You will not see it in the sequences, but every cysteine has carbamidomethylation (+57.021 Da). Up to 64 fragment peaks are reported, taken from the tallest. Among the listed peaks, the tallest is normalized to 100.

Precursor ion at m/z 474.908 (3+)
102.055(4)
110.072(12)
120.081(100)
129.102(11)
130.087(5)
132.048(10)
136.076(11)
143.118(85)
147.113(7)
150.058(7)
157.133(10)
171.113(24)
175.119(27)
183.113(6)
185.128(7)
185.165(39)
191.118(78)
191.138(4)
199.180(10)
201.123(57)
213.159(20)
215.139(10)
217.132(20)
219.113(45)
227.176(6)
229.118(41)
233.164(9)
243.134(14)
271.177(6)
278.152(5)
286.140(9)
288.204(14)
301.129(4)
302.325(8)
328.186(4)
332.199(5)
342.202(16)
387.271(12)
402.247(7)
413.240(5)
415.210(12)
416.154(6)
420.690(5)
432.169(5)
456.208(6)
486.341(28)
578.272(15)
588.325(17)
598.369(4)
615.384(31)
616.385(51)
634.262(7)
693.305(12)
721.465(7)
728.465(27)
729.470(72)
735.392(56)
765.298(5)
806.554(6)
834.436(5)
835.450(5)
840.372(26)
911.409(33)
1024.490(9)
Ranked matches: {"AVDLLAFDYHMK": "99%"}
Modified residues: none | Share of listed intensity explained: 34% | Precursor neutral mass: 1421.702 Da | Residues whose order the peaks leave open: A1-V2
Peak assignments:
  120.081 Imm-F
  143.118 a2
  911.409 y7
  840.372 y6
  171.113 b2
  342.202 int DLL
  578.272 y4
  693.305 y5
  110.072 Imm-H
  415.210 y3
  136.076 Imm-Y
  129.102 y1-H2O
  286.140 b3
  1024.490 y8
  147.113 y1
  416.154 int DYH
  456.208 y7^2
  278.152 y2
  413.240 int DLLA
  130.087 y1-NH3
  432.169 int YHM
  420.690 y6^2
  328.186 int VDL
Likely interfering peptide: AFLEVVLR, 2+, precursor 473.79. Ions: y1 175.119, b2 219.113, y2 288.204, b3 332.199, y3 387.271, y4 486.341, y5 615.384, y6 728.465

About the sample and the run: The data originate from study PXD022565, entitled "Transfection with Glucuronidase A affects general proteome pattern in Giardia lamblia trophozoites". The sample was sourced from Giardia duodenalis assemblage B. Recorded for this sample: strain: WBC6; material: trophozoites; genotype: wild type (untransfected); medium: modified TYI-S-33. The protease used was trypsin. Note that the data were acquired on Q Exactive HF with HCD fragmentation.